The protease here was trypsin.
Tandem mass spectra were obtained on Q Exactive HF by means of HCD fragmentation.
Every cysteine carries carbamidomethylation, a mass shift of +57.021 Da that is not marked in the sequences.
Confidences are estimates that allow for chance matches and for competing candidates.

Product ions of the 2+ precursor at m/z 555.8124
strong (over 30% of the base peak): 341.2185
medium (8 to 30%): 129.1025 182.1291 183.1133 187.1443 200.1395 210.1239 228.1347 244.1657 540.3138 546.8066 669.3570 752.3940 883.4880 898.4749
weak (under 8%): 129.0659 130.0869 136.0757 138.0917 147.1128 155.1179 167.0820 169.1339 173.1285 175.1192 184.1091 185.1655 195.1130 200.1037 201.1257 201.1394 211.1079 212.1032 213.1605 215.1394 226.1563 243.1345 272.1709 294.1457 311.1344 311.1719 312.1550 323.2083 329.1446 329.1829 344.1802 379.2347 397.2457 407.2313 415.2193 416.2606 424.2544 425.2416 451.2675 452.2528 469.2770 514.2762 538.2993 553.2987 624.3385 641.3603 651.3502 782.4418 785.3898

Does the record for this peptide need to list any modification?
No, none to report.

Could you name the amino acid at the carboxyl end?
Lysine (K)

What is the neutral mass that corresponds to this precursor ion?
The calculation (m/z − 1.00728) × 2 returns 1109.610 Da.

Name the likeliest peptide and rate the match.
- QVTIEAQPPK (very strong)

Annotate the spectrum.
- 129.1025: y1-H2O
- 130.0869: y1-NH3
- 147.1128: y1
- 187.1443: internal-TI-CO
- 195.1130: internal-PP
- 200.1037: internal-AQ
- 200.1395: a2
- 210.1239: b2-H2O
- 211.1079: b2-NH3
- 215.1394: internal-TI
- 226.1563: y2-H2O
- 228.1347: b2
- 243.1345: internal-IE
- 244.1657: y2
- 311.1344: internal-EAQ-H2O
- 311.1719: b3-H2O
- 312.1550: b3-NH3
- 323.2083: y3-H2O
- 329.1446: internal-EAQ
- 329.1829: b3
- 341.2185: y3
- 344.1802: internal-TIE
- 415.2193: internal-TIEA
- 424.2544: b4-H2O
- 425.2416: b4-NH3
- 451.2675: y4-H2O
- 452.2528: y4-NH3
- 469.2770: y4
- 540.3138: y5
- 546.8066: precursor-H2O 2+
- 553.2987: b5-H2O
- 624.3385: b6-H2O
- 651.3502: y6-H2O
- 669.3570: y6
- 752.3940: b7-H2O
- 782.4418: y7
- 883.4880: y8

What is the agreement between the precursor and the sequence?
Taking 555.8113 as the calculated m/z, the error equals +2.0 ppm.

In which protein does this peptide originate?
Pregnancy-specific beta-1-glycoprotein 2 (PSG2, P11465), residues 35 to 44; number of other genes with the same peptide: 2.

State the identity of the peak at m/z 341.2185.
Ion y3 is the peak at m/z 341.2185: the last 3 residues (PPK), charge 1+.